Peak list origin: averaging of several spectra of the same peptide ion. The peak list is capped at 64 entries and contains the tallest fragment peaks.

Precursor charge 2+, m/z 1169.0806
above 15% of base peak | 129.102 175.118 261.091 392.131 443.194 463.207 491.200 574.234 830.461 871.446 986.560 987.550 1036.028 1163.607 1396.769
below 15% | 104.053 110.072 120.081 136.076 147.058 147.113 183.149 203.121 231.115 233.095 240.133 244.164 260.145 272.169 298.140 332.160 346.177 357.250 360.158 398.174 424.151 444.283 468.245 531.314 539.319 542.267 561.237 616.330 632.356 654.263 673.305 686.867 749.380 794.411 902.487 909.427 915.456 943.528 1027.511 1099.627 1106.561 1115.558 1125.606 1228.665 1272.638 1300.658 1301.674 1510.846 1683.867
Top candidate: MEMVYC(+71.04)LPAELGVPTTSSPLK [almost certain, 99%]
Modifications: propionamide on C6; Monoisotopic mass: 2336.1466 Da; Source protein: Arginine repressor (argR, P0A6D0); Taxon: Escherichia coli
Matched peaks:
104.053  immonium M
129.102  y1-H2O
136.076  immonium Y
147.113  y1
203.121  int. MV-CO
231.115  int. MV
233.095  a2
261.091  b2
298.140  int. PAE
357.250  y3
360.158  int. EMV
392.131  b3
444.283  y4
463.207  a4
468.245  int. PAELG
491.200  b4
531.314  y5
632.356  y6
654.263  b5
830.461  y8
986.560  y10
987.550  y10 isotope
1099.627  y11
1396.769  y14

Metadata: The sample is from Escherichia coli. Peptides were fragmented with HCD.